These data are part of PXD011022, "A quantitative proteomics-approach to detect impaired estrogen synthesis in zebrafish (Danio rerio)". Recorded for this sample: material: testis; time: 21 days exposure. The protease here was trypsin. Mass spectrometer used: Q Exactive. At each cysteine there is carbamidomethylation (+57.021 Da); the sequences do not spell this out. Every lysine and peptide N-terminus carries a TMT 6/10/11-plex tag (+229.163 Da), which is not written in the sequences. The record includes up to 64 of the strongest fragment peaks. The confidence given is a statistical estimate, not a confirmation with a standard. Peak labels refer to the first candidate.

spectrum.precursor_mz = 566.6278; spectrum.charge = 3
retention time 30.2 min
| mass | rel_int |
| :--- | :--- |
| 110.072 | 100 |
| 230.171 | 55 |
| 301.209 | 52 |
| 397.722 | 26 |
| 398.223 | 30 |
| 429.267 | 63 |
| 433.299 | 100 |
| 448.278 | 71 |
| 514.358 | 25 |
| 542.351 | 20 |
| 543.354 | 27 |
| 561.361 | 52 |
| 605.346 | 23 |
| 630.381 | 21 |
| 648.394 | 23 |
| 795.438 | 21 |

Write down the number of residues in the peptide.
13 residues.

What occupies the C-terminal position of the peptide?
Lysine [K].

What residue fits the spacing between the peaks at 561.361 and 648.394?
With a residue mass of 87.032, serine (S) matches the gap of 87.033.

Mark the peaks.
433.299 (y2), 605.346 (y4), 301.209 (b1), 448.278 (b2), 561.361 (b3), 648.394 (b4), 543.354 (b3-H2O), 630.381 (b4-H2O), 230.171 (whole tag)

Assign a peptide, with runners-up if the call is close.
AFLSAGDSDGDGK
Assignment confidence: 0.99